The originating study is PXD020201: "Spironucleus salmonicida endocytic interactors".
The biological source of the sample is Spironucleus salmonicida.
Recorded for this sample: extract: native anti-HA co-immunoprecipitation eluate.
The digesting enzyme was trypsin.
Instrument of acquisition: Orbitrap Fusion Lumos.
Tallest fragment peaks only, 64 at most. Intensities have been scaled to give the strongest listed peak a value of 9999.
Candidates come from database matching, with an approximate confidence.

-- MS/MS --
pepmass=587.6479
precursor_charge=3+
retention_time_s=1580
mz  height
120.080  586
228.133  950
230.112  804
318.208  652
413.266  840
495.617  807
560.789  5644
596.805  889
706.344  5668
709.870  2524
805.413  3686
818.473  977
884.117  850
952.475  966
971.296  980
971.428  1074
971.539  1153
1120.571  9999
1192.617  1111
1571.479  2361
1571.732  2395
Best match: AGTLGGLAPAFVSSDNKR
Match confidence: 90%
Modifications: none
Formula: C76H125N23O25
Calculated mass: 1759.9217 Da
Explained intensity: 69%
Order not shown by the fragments: A1-T3, G5-A8, P9-A10, S13-R18
Interpreted peaks: 120.080 [Imm-F], 228.133 [int(LGG)], 230.112 [b3], 560.789 [y10^2+], 706.344 [y6], 709.870 [y14^2+], 805.413 [y7], 952.475 [y8], 1120.571 [y10]